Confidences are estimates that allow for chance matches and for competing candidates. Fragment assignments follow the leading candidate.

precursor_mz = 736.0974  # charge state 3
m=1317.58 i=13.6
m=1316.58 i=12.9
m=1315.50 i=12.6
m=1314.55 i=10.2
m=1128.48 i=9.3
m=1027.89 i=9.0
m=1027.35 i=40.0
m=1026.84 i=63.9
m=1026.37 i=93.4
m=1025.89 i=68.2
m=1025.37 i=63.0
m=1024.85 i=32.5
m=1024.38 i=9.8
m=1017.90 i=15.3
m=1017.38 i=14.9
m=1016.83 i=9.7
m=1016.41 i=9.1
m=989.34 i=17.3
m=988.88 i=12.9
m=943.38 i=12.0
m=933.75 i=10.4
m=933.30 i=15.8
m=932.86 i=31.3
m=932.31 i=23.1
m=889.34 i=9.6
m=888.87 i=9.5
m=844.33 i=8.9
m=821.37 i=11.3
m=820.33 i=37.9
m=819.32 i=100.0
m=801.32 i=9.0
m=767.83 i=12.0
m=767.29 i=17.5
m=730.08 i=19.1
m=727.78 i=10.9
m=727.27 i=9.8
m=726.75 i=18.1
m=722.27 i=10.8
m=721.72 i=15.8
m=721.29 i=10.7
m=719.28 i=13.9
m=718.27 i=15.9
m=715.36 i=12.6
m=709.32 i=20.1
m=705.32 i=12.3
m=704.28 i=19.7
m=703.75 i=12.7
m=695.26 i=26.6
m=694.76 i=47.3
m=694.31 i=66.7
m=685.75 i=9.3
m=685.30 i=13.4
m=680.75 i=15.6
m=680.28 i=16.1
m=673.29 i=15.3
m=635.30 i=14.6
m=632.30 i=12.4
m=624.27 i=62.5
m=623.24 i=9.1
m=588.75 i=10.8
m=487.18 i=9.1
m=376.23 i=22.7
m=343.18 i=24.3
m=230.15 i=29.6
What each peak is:
ion	m/z
y1 +K[TMT6plex]	376.23
y4 +GTT	635.30
y5 +S	722.27
y6 +P	819.32
y7^2 +K[TMT6plex]	588.75
y8^2 +S	632.30
y11^2 +GNV	767.29
y13^2 +GW	889.34
y14^2 +S	932.86
b1 +[TMT6plex]-L	343.18
b3 +SG	487.18
b4 +W	673.29
b6 +GN	844.33
b7 +V	943.38
b9^2 +SK[TMT6plex]	694.31
y5-H2O	704.28
y6-H2O	801.32
b9-H2O^2	685.30
y6 M+1	820.33
ID: [TMT6plex]-LSGWGNVSK[TMT6plex]PSGTTK[TMT6plex] [0.99]
Chemical formula: C90[13C]12H167N22[15N]3O28
Calculated mass: 2205.2726 Da
Precursor mass error: -1.0 ppm
Explained intensity: 31%
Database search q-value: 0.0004
Protein: GRB10-interacting GYF protein 2 (GIGYF2, Q6Y7W6)
Organism: Homo sapiens
Measured neutral mass: 2205.270 Da

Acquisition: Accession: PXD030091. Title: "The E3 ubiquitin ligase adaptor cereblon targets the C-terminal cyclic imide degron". The study covers Homo sapiens and Bos taurus. Experimental condition: strain: MM.1S; material: cells. Peptides were generated by digestion with trypsin. Fragmentation by CID; spectra measured on Orbitrap Fusion Lumos. The fragment scans are low resolution (about ±0.5 m/z).